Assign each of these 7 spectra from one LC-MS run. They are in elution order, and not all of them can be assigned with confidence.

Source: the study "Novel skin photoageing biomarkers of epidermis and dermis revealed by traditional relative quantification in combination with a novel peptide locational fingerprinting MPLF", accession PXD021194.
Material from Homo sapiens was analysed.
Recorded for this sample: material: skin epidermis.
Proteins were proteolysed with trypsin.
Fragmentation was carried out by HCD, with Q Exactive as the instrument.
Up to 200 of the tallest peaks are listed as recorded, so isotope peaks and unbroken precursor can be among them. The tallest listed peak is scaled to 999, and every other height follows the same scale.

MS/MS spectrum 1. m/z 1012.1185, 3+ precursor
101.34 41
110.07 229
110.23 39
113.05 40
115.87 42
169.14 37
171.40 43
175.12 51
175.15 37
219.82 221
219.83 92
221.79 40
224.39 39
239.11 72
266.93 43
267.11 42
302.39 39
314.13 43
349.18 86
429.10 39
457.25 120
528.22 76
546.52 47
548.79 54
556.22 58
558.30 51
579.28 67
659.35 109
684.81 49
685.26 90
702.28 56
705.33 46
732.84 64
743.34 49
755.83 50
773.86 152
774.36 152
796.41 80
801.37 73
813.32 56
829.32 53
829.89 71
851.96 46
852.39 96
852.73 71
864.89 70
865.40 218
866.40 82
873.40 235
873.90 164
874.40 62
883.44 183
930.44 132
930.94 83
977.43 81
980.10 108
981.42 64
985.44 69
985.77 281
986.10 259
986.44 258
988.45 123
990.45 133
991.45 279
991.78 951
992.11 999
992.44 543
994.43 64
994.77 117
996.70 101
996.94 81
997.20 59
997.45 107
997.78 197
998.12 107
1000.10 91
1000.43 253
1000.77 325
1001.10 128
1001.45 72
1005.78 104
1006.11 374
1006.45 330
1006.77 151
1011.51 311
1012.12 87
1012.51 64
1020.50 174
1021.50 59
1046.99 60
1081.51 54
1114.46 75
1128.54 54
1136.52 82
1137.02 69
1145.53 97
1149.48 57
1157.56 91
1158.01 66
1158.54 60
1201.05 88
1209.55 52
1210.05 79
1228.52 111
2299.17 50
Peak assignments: 175.12 -> y1 | 457.25 -> y4 | 558.30 -> y5 | 659.35 -> y6 | 796.41 -> y7 | 883.44 -> y8 | 1020.50 -> y9 | 1157.56 -> y10 | 579.28 -> y10^2 | 732.84 -> y13^2 | 801.37 -> y14^2 | 829.89 -> y15^2 | 873.40 -> y16^2 | 702.28 -> b6 | 556.22 -> b5-NH3 | 685.26 -> b6-NH3 | 813.32 -> b7-H2O | 1005.78 -> prec-H2O^3 | 1006.11 -> prec-NH3^3 | 110.07 -> immonium H | 873.90 -> y16^2 13C | 874.40 -> y16^2 13C2 | 1006.45 -> prec-NH3^3 13C | 1006.77 -> prec-NH3^3 13C2 | 1021.50 -> y9 13C
Shortlist:
- QGSYHEQ(+0.98)SVDRSGHSGYHHSHTTPQGR with an M+1 precursor 60%
- Q(+0.98)GSYHEQSVDRSGHSGYHHSHTTPQGR with an M+1 precursor 25%
- QGSYHEQSVDRSGHSGYHHSHTTPQGR with an M+2 precursor 5%
Source protein: Filaggrin (FLG, P20930)

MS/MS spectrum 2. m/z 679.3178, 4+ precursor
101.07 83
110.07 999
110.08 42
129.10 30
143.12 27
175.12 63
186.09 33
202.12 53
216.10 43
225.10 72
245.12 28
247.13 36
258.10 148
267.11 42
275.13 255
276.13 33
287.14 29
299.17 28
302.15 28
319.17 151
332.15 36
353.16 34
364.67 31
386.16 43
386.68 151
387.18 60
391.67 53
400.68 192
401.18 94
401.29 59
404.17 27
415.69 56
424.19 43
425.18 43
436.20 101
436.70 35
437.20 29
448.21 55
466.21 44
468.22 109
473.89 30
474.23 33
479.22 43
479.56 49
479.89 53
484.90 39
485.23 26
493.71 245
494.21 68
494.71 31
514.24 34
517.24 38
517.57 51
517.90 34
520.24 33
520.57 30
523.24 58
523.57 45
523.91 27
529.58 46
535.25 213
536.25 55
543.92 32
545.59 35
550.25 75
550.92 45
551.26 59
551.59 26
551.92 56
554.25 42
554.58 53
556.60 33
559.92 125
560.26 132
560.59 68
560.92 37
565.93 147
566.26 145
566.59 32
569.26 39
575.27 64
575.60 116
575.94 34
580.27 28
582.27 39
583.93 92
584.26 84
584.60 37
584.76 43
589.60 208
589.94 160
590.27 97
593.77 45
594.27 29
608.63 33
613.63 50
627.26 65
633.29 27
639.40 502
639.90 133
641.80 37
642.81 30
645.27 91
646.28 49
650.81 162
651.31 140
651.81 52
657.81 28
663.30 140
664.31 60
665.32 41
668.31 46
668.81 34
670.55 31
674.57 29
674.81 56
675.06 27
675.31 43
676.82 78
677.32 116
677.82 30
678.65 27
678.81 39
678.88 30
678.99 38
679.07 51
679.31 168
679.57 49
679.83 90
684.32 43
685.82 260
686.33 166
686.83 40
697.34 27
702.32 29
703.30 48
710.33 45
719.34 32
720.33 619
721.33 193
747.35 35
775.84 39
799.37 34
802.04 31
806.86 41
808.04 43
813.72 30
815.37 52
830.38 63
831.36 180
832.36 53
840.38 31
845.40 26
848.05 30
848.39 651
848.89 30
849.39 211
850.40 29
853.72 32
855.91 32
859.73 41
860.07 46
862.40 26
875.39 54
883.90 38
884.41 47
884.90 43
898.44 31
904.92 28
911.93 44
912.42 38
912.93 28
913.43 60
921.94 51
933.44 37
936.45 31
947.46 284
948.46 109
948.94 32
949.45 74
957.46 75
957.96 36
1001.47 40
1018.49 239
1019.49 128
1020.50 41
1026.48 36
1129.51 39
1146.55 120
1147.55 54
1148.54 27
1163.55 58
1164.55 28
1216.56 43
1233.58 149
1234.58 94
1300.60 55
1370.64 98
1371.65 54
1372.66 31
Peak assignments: 175.12 -> y1 | 319.17 -> y3 | 448.21 -> y4 | 535.25 -> y5 | 720.33 -> y7 | 848.39 -> y8 | 947.46 -> y9 | 1018.49 -> y10 | 921.94 -> y17^2 | 957.46 -> y18^2 | 813.72 -> y23^3 | 275.13 -> b2 | 404.17 -> b3 | 332.15 -> b6^2 | 400.68 -> b7^2 | 436.20 -> b8^2 | 493.71 -> b9^2 | 550.25 -> b10^2 | 593.77 -> b11^2 | 565.93 -> b15^3 | 883.90 -> b16^2 | 589.60 -> b16^3 | 933.44 -> b17^2 | 684.32 -> b19^3 | 245.12 -> y2-NH3 | 302.15 -> y3-NH3 | 216.10 -> y4-NH3^2 | 517.24 -> y5-H2O | 702.32 -> y7-H2O | 703.30 -> y7-NH3 | 830.38 -> y8-H2O | 831.36 -> y8-NH3 | 415.69 -> y8-H2O^2 | 1001.47 -> y10-NH3 | 1216.56 -> y12-H2O | 677.32 -> y13-H2O^2 | 799.37 -> y15-NH3^2 | 855.91 -> y16-NH3^2 | 913.43 -> y17-NH3^2 | 948.94 -> y18-NH3^2 | 386.16 -> b3-H2O | 645.27 -> b6-H2O | 391.67 -> b7-H2O^2 | 875.39 -> b16-NH3^2 | 247.13 -> a2 | 674.57 -> prec-H2O^4 | 674.81 -> prec-NH3^4 | 679.07 -> prec^4 | 186.09 -> QG internal | 225.10 -> HS internal | 267.11 -> HE internal | 299.17 -> AVQ internal | 401.18 -> QGQS internal | 425.18 -> HEAS internal | 101.07 -> immonium Q | 110.07 -> immonium H | 276.13 -> b2 13C | 436.70 -> b8^2 13C | 437.20 -> b8^2 13C2 | 494.21 -> b9^2 13C | 494.71 -> b9^2 13C2 | 536.25 -> y5 13C | 566.26 -> b15^3 13C | 566.59 -> b15^3 13C2 | 589.94 -> b16^3 13C | 590.27 -> b16^3 13C2 | 594.27 -> b11^2 13C | 646.28 -> b6-H2O 13C | 675.06 -> prec-NH3^4 13C | 675.31 -> prec-NH3^4 13C2 | 677.82 -> y13-H2O^2 13C | 721.33 -> y7 13C | 832.36 -> y8-NH3 13C | 849.39 -> y8 13C | 850.40 -> y8 13C2 | 884.41 -> b16^2 13C | 884.90 -> b16^2 13C2 | 948.46 -> y9 13C | 949.45 -> y18-NH3^2 13C | 957.96 -> y18^2 13C | 1019.49 -> y10 13C | 1020.50 -> y10 13C2
Shortlist:
- HHEASTHADISRHSQ(+0.98)AVQGQSEGSR with an M+1 precursor 90%
Formula: C108H169N41O42; Source protein: Filaggrin (FLG, P20930); Residues the ladder does not order: A4-T6, R12-Q15, G23-S24

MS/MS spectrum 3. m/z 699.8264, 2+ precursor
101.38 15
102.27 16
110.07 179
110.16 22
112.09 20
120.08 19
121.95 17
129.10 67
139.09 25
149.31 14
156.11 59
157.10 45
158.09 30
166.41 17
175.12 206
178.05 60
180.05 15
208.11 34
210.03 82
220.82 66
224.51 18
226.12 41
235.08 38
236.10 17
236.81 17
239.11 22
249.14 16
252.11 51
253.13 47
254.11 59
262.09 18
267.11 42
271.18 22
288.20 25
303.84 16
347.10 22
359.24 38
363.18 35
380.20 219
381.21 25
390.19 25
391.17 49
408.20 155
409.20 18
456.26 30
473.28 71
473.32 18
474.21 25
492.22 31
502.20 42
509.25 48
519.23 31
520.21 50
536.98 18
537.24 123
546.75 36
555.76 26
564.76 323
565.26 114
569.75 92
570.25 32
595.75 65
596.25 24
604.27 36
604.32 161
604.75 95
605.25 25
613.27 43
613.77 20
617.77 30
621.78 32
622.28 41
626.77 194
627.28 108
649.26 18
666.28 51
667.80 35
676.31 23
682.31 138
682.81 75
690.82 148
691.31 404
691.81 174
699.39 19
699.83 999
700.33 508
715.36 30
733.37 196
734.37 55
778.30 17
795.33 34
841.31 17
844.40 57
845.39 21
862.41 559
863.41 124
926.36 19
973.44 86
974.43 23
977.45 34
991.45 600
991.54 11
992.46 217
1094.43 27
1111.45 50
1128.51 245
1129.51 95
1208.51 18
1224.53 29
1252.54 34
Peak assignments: 175.12 -> y1 | 288.20 -> y2 | 359.24 -> y3 | 473.28 -> y4 | 604.32 -> y5 | 733.37 -> y6 | 862.41 -> y7 | 991.45 -> y8 | 1128.51 -> y9 | 564.76 -> y9^2 | 621.78 -> y10^2 | 157.10 -> b1 | 408.20 -> b3 | 537.24 -> b4 | 666.28 -> b5 | 795.33 -> b6 | 926.36 -> b7 | 1111.45 -> b9 | 1224.53 -> b10 | 158.09 -> y1-NH3 | 271.18 -> y2-NH3 | 456.26 -> y4-NH3 | 715.36 -> y6-H2O | 844.40 -> y7-H2O | 845.39 -> y7-NH3 | 973.44 -> y8-H2O | 974.43 -> y8-NH3 | 555.76 -> y9-H2O^2 | 613.27 -> y10-NH3^2 | 253.13 -> b2-H2O | 254.11 -> b2-NH3 | 390.19 -> b3-H2O | 391.17 -> b3-NH3 | 519.23 -> b4-H2O | 520.21 -> b4-NH3 | 649.26 -> b5-NH3 | 778.30 -> b6-NH3 | 1094.43 -> b9-NH3 | 129.10 -> a1 | 380.20 -> a3 | 509.25 -> a4 | 690.82 -> prec-H2O^2 | 691.31 -> prec-NH3^2 | 699.83 -> prec^2 | 239.11 -> HE-CO internal | 252.11 -> NH internal | 267.11 -> HE internal | 110.07 -> immonium H | 112.09 -> immonium R-NH3 | 381.21 -> a3 13C | 409.20 -> b3 13C | 565.26 -> y9^2 13C | 613.77 -> y10-NH3^2 13C | 622.28 -> y10^2 13C | 691.81 -> prec-NH3^2 13C | 700.33 -> prec^2 13C | 734.37 -> y6 13C | 863.41 -> y7 13C | 992.46 -> y8 13C | 1129.51 -> y9 13C
Shortlist:
- (+27.99)-KNHEEEMNALR 90%
Formula: C56H91N19O21S; Residues the ladder does not order: none

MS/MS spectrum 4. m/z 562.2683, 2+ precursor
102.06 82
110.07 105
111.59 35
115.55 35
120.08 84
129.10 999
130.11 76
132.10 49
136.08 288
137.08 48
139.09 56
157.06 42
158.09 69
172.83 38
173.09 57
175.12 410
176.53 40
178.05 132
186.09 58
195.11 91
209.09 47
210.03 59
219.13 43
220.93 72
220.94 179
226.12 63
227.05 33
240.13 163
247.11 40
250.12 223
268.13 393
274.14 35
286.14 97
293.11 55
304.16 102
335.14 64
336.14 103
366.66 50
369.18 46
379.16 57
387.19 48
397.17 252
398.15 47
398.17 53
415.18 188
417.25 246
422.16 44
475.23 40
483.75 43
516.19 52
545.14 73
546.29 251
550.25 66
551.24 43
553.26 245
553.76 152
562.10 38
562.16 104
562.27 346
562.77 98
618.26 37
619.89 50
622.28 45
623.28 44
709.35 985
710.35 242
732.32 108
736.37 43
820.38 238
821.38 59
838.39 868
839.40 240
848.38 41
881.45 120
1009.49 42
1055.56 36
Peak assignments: 175.12 -> y1 | 304.16 -> y2 | 417.25 -> y3 | 546.29 -> y4 | 709.35 -> y5 | 838.39 -> y6 | 483.75 -> y7^2 | 286.14 -> b2 | 415.18 -> b3 | 158.09 -> y1-NH3 | 475.23 -> y7-NH3^2 | 268.13 -> b2-H2O | 397.17 -> b3-H2O | 387.19 -> a3 | 553.26 -> prec-H2O^2 | 562.27 -> prec^2 | 293.11 -> EY internal | 422.16 -> EYE internal | 102.06 -> immonium E | 136.08 -> immonium Y | 137.08 -> immonium Y 13C | 398.17 -> b3-H2O 13C | 553.76 -> prec-H2O^2 13C | 562.77 -> prec^2 13C | 710.35 -> y5 13C | 839.40 -> y6 13C
Shortlist:
- (+27.99)-EKEYEIER 85%
Formula: C48H74N12O19; Source protein: Desmoplakin (DSP, P15924); Residues the ladder does not order: none

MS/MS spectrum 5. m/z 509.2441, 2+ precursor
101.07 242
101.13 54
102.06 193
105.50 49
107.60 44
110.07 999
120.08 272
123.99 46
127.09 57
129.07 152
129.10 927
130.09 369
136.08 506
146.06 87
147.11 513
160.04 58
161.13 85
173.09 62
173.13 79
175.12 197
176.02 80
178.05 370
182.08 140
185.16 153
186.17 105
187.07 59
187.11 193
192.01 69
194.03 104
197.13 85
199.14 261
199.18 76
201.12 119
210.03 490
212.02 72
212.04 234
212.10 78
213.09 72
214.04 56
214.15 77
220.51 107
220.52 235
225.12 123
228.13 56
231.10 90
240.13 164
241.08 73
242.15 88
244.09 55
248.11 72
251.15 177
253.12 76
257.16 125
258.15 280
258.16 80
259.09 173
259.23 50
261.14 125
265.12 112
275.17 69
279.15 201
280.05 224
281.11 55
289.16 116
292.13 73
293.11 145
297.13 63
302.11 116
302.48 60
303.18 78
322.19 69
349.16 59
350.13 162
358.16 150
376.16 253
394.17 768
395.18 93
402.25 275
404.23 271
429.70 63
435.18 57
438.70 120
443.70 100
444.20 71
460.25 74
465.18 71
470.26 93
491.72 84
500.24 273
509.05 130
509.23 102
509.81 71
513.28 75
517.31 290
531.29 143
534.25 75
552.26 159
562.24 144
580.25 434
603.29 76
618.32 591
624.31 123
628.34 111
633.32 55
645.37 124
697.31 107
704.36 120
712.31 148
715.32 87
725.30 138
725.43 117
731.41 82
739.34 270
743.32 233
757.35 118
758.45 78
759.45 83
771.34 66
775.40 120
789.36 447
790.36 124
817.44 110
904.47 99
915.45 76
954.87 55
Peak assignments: 147.11 -> y1 | 275.17 -> y2 | 624.31 -> y4 | 739.34 -> y5 | 438.70 -> y6^2 | 279.15 -> b2 | 394.17 -> b3 | 580.25 -> b4 | 743.32 -> b5 | 129.10 -> y1-H2O | 130.09 -> y1-NH3 | 257.16 -> y2-H2O | 258.15 -> y2-NH3 | 429.70 -> y6-H2O^2 | 261.14 -> b2-H2O | 376.16 -> b3-H2O | 562.24 -> b4-H2O | 725.30 -> b5-H2O | 251.15 -> a2 | 552.26 -> a4 | 715.32 -> a5 | 500.24 -> prec-H2O^2 | 465.18 -> DWY internal | 101.07 -> immonium Q | 110.07 -> immonium H | 136.08 -> immonium Y | 395.18 -> b3 13C
Shortlist:
- (+27.99)-IHDWYQK 90%
Formula: C48H64N12O13; Source protein: Keratin, type I cytoskeletal 15 (KRT15, P19012); Residues the ladder does not order: none

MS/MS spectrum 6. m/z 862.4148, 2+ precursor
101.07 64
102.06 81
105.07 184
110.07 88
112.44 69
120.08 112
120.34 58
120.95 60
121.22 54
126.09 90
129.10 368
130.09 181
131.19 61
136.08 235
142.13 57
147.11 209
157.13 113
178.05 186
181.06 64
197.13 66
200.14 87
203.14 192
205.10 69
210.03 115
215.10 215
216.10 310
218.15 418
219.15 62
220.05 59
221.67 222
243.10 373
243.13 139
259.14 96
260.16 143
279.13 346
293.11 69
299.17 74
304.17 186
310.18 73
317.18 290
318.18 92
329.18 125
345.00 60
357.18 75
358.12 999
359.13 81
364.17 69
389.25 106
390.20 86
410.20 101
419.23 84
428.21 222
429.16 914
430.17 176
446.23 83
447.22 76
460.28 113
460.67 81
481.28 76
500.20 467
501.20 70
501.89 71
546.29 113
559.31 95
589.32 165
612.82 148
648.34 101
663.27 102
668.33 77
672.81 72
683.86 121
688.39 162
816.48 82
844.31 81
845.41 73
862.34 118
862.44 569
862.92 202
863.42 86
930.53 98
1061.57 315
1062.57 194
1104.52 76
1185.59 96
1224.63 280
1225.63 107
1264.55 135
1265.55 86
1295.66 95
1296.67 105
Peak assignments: 147.11 -> y1 | 218.15 -> y2 | 460.28 -> y4 | 589.32 -> y5 | 688.39 -> y6 | 816.48 -> y7 | 930.53 -> y8 | 1061.57 -> y9 | 1224.63 -> y10 | 612.82 -> y10^2 | 1295.66 -> y11 | 648.34 -> y11^2 | 683.86 -> y12^2 | 243.10 -> b2 | 358.12 -> b3 | 429.16 -> b4 | 500.20 -> b5 | 663.27 -> b6 | 1264.55 -> b11 | 129.10 -> y1-H2O | 130.09 -> y1-NH3 | 200.14 -> y2-H2O | 329.18 -> y3-H2O | 215.10 -> a2 | 243.13 -> EL internal | 357.18 -> VDAA internal | 102.06 -> immonium E | 136.08 -> immonium Y | 219.15 -> y2 13C | 359.13 -> b3 13C | 430.17 -> b4 13C | 501.20 -> b5 13C | 1062.57 -> y9 13C | 1225.63 -> y10 13C | 1265.55 -> b11 13C | 1296.67 -> y11 13C
Shortlist:
- (+27.99)-DVDAAYMNKVELEAK 90%
Formula: C74H118N18O27S; Residues the ladder does not order: D1-V2, L12-E13

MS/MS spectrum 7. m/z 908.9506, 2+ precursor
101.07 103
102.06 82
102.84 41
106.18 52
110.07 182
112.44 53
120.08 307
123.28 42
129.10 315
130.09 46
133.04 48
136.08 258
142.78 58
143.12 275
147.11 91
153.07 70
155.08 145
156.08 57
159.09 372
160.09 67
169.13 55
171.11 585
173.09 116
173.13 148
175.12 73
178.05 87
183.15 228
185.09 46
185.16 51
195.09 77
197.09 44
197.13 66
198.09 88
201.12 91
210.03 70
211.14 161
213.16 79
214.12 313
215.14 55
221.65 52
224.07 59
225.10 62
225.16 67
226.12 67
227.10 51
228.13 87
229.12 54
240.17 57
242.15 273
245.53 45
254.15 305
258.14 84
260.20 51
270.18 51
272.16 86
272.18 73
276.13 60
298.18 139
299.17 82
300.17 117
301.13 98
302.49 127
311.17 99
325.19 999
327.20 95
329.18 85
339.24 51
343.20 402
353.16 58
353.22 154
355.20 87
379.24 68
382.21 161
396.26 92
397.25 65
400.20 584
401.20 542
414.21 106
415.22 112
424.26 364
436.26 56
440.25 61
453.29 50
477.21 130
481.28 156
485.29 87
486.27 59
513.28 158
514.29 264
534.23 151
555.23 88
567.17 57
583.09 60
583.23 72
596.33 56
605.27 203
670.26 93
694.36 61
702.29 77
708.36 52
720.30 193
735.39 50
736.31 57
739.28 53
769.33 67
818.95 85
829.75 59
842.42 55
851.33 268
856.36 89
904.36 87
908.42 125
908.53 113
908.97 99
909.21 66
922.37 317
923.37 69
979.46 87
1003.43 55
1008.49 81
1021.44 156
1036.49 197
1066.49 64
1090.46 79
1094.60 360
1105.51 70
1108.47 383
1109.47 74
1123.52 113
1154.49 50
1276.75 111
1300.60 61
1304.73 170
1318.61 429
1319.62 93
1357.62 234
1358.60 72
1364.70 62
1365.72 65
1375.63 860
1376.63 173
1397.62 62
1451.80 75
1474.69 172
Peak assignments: 477.21 -> y4 | 534.23 -> y5 | 605.27 -> y6 | 720.30 -> y7 | 851.33 -> y8 | 922.37 -> y9 | 1021.44 -> y10 | 1108.47 -> y11 | 1318.61 -> y13 | 1375.63 -> y14 | 1474.69 -> y15 | 171.11 -> b2 | 242.15 -> b3 | 343.20 -> b4 | 702.29 -> y7-H2O | 904.36 -> y9-H2O | 1003.43 -> y10-H2O | 1090.46 -> y11-H2O | 1300.60 -> y13-H2O | 1357.62 -> y14-H2O | 325.19 -> b4-H2O | 424.26 -> b5-H2O | 481.28 -> b6-H2O | 143.12 -> a2 | 155.08 -> GP internal | 173.09 -> AT internal | 173.13 -> TV-CO internal | 183.15 -> PI-CO internal | 195.09 -> GH internal | 201.12 -> TV internal | 211.14 -> PI internal | 225.10 -> HS internal | 254.15 -> VGP internal | 258.14 -> TVG internal | 272.16 -> VAT internal | 298.18 -> PIS internal | 329.18 -> ATVG internal | 353.16 -> AGHS internal | 355.20 -> TVGP internal | 397.25 -> PISV internal | 110.07 -> immonium H | 120.08 -> immonium F | 923.37 -> y9 13C | 1109.47 -> y11 13C | 1319.62 -> y13 13C | 1376.63 -> y14 13C
Shortlist:
- AVATVGPISVAMDAGHSSF 99%
Formula: C79H125N21O26S; Source protein: Cathepsin L2 (CTSV, O60911); Residues the ladder does not order: A1-V2, P7-I8, H16-F19